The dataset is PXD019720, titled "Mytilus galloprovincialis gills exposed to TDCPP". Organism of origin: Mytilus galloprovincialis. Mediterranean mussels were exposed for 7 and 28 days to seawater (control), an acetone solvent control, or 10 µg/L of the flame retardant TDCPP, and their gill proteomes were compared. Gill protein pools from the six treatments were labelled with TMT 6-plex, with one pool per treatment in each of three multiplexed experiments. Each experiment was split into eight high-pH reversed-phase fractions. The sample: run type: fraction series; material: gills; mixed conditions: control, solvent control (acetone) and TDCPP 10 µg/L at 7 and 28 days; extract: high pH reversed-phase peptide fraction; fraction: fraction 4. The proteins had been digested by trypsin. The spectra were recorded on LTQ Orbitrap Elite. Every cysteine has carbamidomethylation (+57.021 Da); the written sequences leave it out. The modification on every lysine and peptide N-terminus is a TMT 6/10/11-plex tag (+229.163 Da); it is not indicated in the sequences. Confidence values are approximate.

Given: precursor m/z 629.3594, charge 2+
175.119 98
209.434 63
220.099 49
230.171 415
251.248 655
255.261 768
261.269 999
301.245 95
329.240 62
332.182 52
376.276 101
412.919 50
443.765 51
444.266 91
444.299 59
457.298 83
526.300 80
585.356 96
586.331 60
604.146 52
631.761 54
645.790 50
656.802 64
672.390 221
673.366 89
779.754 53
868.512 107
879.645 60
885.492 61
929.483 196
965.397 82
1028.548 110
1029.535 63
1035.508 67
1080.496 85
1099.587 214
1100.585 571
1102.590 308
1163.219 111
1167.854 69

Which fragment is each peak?
ion	m/z
y1	175.119
y5	586.331
y6	673.366
y8	929.483
b1	329.240
b2	457.298
b3	585.356
b4	672.390
b6	868.512
a1	301.245
intact tag	230.171

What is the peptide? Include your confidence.
VQQSPVSQR
Chance of being right: 99%

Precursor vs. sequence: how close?
Computed m/z 629.3593, giving +0.2 ppm error.

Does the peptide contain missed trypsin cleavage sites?
Zero.

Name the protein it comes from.
Peroxisomal membrane protein PEX14 (MGAL_10B026920, A0A8B6EVU8), residues 39 to 47.

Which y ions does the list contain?
y1, y5, y6 and y8.